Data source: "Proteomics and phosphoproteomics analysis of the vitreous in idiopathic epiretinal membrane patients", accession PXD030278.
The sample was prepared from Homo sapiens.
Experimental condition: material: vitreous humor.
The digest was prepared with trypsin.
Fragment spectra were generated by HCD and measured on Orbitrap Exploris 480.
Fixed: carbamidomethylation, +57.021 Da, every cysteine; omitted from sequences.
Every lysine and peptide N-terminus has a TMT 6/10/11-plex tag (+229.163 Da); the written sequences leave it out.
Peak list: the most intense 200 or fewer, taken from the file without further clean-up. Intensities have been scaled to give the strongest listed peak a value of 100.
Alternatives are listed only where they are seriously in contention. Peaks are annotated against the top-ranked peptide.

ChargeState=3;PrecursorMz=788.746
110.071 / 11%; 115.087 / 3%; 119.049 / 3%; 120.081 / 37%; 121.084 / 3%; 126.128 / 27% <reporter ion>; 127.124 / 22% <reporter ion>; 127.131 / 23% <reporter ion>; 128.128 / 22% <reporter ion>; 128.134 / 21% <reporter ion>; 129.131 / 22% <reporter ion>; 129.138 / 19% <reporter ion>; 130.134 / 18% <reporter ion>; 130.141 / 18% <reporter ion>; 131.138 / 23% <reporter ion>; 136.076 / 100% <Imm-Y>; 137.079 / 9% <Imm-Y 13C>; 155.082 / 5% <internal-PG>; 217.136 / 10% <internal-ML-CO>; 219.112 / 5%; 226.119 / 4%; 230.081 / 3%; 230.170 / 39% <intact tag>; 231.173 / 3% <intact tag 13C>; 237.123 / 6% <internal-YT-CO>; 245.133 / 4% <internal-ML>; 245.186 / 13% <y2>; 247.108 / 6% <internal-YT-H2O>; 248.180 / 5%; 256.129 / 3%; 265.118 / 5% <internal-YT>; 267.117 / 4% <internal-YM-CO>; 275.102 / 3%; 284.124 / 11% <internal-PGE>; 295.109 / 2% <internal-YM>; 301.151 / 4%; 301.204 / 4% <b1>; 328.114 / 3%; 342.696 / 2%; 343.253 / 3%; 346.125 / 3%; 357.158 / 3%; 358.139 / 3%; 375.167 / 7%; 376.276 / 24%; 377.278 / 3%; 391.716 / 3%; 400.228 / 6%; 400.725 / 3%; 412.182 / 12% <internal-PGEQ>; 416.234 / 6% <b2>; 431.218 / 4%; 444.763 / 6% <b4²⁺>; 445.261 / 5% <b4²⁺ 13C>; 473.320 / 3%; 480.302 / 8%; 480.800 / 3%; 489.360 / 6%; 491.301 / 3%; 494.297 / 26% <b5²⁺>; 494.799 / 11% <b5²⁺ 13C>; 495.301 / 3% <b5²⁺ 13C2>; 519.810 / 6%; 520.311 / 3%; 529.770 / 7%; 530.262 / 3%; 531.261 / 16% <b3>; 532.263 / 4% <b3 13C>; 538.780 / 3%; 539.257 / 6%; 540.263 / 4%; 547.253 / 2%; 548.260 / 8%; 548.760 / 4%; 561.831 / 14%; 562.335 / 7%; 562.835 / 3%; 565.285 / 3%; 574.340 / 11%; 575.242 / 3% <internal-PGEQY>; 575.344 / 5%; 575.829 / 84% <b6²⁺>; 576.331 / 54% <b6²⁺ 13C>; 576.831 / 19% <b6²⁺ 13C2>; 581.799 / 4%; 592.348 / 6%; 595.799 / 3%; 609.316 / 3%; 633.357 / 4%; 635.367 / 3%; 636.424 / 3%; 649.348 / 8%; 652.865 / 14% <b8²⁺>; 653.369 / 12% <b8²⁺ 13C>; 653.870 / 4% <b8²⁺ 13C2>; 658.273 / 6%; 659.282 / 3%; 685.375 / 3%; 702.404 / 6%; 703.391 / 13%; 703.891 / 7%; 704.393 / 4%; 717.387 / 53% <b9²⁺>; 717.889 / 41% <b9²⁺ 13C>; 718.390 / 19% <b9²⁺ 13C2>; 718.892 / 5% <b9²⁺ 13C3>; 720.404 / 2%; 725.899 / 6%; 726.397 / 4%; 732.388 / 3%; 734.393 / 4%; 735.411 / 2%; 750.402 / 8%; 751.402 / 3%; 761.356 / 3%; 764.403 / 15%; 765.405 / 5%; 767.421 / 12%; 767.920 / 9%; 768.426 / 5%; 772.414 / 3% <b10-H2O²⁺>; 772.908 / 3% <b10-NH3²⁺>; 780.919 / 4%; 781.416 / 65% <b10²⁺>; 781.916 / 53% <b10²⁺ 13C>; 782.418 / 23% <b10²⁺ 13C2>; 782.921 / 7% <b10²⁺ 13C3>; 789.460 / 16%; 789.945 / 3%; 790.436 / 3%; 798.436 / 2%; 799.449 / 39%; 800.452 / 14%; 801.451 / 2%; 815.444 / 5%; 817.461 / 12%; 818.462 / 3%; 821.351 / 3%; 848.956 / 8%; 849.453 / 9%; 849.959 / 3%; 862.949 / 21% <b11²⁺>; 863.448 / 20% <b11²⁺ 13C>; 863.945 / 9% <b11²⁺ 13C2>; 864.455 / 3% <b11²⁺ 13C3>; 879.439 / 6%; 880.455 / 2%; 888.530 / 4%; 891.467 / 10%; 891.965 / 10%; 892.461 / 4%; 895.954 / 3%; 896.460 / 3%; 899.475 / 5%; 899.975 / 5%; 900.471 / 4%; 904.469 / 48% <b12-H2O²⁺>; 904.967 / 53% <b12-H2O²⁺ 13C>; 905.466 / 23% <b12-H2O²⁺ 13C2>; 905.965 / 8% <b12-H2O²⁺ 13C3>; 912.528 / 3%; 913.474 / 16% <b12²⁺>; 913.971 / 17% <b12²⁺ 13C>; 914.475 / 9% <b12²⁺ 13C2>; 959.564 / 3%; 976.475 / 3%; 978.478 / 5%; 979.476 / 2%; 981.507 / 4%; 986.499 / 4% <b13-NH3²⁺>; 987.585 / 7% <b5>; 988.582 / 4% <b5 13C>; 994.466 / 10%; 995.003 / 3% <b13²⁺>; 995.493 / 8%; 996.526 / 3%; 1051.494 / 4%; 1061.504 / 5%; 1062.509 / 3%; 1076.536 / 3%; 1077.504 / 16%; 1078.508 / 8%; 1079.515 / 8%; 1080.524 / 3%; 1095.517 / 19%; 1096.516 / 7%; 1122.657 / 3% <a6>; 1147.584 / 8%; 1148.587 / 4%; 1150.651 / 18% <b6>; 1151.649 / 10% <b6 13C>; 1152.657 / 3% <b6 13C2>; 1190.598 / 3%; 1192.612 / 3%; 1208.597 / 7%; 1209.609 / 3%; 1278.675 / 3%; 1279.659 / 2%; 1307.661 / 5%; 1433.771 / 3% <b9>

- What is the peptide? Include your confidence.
  ADDKVYPGEQYTYMLL
ID confidence: very high, 99%

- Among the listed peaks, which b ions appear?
  b1, b2, b3, b4, b5, b6, b8, b9, b10, b11, b12 and b13.

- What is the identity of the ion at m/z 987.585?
  For m/z 987.585, the assignment is b5: the first 5 residues (ADDKV), charge 1+.